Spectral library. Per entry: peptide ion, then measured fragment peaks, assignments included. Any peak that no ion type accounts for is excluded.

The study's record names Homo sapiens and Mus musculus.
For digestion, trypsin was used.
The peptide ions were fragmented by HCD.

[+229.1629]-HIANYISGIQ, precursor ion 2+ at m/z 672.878
[
m/z=230.170, rel=1.00, label=intact tag
m/z=665.395, rel=0.33, label=b4
m/z=828.460, rel=0.25, label=b5
m/z=136.075, rel=0.23, label=Imm-Y
m/z=147.076, rel=0.22, label=y1
m/z=414.732, rel=0.19, label=b5++
m/z=367.230, rel=0.19, label=b1
m/z=480.314, rel=0.14, label=b2
m/z=800.467, rel=0.13, label=a5
m/z=110.071, rel=0.12, label=Imm-H
m/z=551.352, rel=0.10, label=b3
m/z=260.160, rel=0.07, label=y2
m/z=1085.598, rel=0.07, label=b8
m/z=941.539, rel=0.06, label=b6
m/z=505.785, rel=0.04, label=b7-H2O++
m/z=1067.588, rel=0.04, label=b8-H2O
]
Match confidence: firm